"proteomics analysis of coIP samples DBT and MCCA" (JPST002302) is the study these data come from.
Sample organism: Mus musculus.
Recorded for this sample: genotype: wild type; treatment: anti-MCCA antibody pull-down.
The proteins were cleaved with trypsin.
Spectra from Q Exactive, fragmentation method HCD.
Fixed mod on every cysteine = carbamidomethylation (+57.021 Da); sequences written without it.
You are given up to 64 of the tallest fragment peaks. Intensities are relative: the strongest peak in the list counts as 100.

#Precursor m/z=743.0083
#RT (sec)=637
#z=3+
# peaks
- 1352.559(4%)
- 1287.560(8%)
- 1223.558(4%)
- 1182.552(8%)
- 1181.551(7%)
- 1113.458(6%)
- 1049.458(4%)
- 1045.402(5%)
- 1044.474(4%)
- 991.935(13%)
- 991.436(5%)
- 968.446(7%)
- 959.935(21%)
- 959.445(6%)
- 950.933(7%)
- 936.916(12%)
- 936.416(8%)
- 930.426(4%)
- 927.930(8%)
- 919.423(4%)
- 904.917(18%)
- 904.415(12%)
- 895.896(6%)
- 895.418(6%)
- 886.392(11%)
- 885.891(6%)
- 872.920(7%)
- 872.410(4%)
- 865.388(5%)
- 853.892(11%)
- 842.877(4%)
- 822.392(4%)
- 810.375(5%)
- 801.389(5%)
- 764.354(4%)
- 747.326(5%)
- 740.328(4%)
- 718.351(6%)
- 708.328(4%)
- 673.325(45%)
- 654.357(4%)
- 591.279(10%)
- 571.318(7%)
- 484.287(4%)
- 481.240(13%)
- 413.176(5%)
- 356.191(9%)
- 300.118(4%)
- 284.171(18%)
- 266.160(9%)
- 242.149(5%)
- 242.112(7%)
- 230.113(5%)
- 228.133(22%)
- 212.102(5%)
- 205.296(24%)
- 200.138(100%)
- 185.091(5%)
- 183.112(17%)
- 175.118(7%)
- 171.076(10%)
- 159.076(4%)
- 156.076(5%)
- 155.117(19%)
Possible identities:
1. NIQTSGFKDQNEM(ox)M(ox)SSLHK (0.99)
Elemental formula: C91H147N27O34S2
Precursor error: -0.6 ppm
Matched intensity: 49%
Bond coverage: 9 of 18
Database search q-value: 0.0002
Source protein: Dystrophin (Dmd, P11531)
Residues: 586-604
Order not shown by the fragments: N1-I2, S5-F7, K8-E12, S16-L17, H18-K19
Peak labels: [(284.171, "y2"), (484.287, "y4"), (571.318, "y5"), (718.351, "y6"), (865.388, "y7"), (740.328, "y12++"), (885.891, "y15++"), (936.416, "y16++"), (228.133, "b2"), (356.191, "b3"), (266.160, "y2-H2O"), (654.357, "y6-CH4SO"), (801.389, "y7-CH4SO"), (930.426, "y8-CH4SO"), (1044.474, "y9-CH4SO"), (1287.560, "y11-CH4SO"), (708.328, "y12-CH4SO++"), (853.892, "y15-CH4SO++"), (904.415, "y16-CH4SO++"), (991.436, "y17-H2O++"), (991.935, "y17-NH3++"), (200.138, "a2"), (886.392, "y15++ iso1"), (904.917, "y16-CH4SO++ iso1"), (936.916, "y16++ iso1")]